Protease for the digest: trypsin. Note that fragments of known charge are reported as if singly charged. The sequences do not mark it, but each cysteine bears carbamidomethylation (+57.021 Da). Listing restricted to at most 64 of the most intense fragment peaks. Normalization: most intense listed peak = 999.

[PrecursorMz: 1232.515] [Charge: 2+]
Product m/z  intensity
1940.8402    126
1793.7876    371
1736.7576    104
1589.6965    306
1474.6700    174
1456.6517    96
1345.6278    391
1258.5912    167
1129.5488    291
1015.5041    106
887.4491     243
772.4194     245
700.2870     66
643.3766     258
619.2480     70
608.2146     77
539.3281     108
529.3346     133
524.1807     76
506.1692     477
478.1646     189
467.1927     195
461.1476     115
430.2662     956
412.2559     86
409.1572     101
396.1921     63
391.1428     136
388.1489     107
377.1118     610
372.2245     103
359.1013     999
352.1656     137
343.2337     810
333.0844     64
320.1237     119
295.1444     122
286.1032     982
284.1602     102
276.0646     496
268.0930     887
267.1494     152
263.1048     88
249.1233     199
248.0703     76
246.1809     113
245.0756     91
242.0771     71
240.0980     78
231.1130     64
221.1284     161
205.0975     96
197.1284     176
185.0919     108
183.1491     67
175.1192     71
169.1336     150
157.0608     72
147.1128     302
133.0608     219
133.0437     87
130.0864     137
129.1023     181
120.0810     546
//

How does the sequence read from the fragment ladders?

For the precursor at m/z 1232.515 in charge state 2+, the neutral mass is 2463.015 Da.

Reading from the C-terminal end, the y series starts at water plus a proton (19.018):
y1 147.1128: +128.0950 = K
y2 246.1809: +99.0681 = V
y3 343.2337: +97.0528 = P
y4 430.2662: +87.0325 = S
y5 529.3346: +99.0684 = V
y6 643.3766: +114.0420 = N
y7 772.4194: +129.0428 = E
y8 887.4491: +115.0297 = D
y9 1015.5041: +128.0550 = Q
y10 1129.5488: +114.0447 = N
y11 1258.5912: +129.0424 = E
y12 1345.6278: +87.0366 = S
y13 1474.6700: +129.0422 = E
y14 1589.6965: +115.0265 = D
y15 1736.7576: +147.0611 = F
y16 1793.7876: +57.0300 = G
y17 1940.8402: +147.0526 = F
How far from the last y ion to MH+? 523.18 = an unassigned stretch

With a proton (1.007) as the starting point, the b ladder from the N-terminus reads:
b2 276.0646: +275.0573 = a gap, perhaps C(+57.02) + D
b3 377.1118: +101.0472 = T
b4 524.1807: +147.0689 = F

That gives (275.0573 Da)TFFGFDESENQDENVSPVK; these steps do not settle the rest.

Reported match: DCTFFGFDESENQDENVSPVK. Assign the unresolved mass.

275.0573 = DC[+57.0215] (calculated 275.058)
Peptide mass: 2463.017 Da (calculated).

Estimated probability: 0.99
Assignments:
y(1) 147.11
y(2) 246.18
y(3) 343.23
y(4) 430.27
y(5) 529.33
y(6) 643.38
y(7) 772.42
y(8) 887.45
y(9) 1015.50
y(10) 1129.55
y(11) 1258.59
y(12) 1345.63
y(13) 1474.67
y(14) 1589.70
y(15) 1736.76
y(16) 1793.79
y(17) 1940.84
b(2) 276.06
b(3) 377.11
b(4) 524.18
y(1)-H2O 129.10
y(1)-NH3 130.09
y(4)-H2O 412.26
y(13)-H2O 1456.65
b(3)-H2O 359.10
b(4)-H2O 506.17
a(2) 248.07
int PV-CO 169.13
int SP 185.09
int PV 197.13
int FG 205.10
int TF-CO 221.13
int TF-H2O 231.11
int DE 245.08
int TF 249.12
int FD 263.10
int FF-CO 267.15
int VSP 284.16
int FF 295.14
int GFD 320.12
int FFG 352.17
int CTF-H2O 391.14
int TFF 396.19
int CTF 409.16
int DESE 461.15
int FGFD 467.19
F immonium 120.08
C(cam) immonium 133.04